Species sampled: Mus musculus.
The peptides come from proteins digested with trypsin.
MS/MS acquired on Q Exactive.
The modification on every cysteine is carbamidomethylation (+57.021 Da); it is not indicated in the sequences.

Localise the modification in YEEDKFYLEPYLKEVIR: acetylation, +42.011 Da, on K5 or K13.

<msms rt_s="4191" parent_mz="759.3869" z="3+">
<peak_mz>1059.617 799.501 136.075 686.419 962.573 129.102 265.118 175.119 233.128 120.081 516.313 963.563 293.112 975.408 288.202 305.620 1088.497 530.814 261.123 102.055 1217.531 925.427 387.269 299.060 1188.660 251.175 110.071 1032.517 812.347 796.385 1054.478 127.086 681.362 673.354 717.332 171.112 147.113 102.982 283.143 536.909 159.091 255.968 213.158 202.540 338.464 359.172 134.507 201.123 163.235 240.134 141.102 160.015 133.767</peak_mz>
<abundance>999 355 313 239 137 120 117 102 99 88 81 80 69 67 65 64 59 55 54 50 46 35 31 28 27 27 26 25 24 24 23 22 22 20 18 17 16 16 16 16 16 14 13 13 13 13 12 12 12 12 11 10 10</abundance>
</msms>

Putting the modification on K13 matches y5 at 686.419, y6 at 799.501 and y8 at 1059.617; putting it on K5 does not. The site of modification is K13; the peptide is YEEDKFYLEPYLK(+42.01)EVIR.

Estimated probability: 99%
Identified fragments:
* 102.06 = imm(E)
* 120.08 = imm(F)
* 136.08 = imm(Y)
* 175.12 = y1
* 213.16 = VI internal
* 233.13 = PY-CO internal
* 261.12 = PY internal
* 265.12 = a2
* 288.20 = y2
* 293.11 = b2
* 387.27 = y3
* 516.31 = y4
* 673.35 = PYLK(+42.01)E internal
* 686.42 = y5
* 799.50 = y6
* 812.35 = b6
* 962.57 = y7
* 975.41 = b7
* 1059.62 = y8
* 1088.50 = b8
* 1188.66 = y9
* 1217.53 = b9